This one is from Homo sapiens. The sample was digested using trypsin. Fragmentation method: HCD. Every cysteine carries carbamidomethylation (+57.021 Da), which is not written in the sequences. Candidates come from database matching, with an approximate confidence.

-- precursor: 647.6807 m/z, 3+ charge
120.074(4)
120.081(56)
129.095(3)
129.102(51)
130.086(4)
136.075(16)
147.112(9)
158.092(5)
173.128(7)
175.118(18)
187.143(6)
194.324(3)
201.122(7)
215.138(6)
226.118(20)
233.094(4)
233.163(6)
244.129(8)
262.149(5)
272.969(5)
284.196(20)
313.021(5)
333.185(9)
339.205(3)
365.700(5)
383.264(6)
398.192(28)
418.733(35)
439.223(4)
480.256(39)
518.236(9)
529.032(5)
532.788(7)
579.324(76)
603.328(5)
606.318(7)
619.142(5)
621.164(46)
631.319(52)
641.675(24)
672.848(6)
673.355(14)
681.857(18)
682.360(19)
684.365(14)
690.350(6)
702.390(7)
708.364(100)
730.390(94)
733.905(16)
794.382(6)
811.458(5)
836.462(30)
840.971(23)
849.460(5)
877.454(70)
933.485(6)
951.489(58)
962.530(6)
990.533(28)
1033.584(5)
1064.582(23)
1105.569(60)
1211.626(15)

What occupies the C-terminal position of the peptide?
R (arginine).

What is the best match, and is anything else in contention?
RMETIVFLDKEVFASR
Confidence: 99%

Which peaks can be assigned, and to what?
F immonium (120.081); y1-NH3 (158.092); y1 (175.118); internal TI-CO (187.143); internal TI (215.138); internal DK (244.129); y2 (262.149); y3 (333.185); b6++ (365.700); y7++ (418.733); y4 (480.256); b4 (518.236); y9++ (532.788); y5 (579.324); a5 (603.328); y10++ (606.318); b5 (631.319); precursor-H2O+++ (641.675); b11-H2O++ (672.848); b11-NH3++ (673.355); b11++ (681.857); b11++ isotope (682.360); y6-H2O (690.350); a6 (702.390); y6 (708.364); b6 (730.390); y7 (836.462); a7 (849.460); b7 (877.454); y8-H2O (933.485); y8 (951.489); b8 (990.533); y9 (1064.582); b9 (1105.569); y10 (1211.626)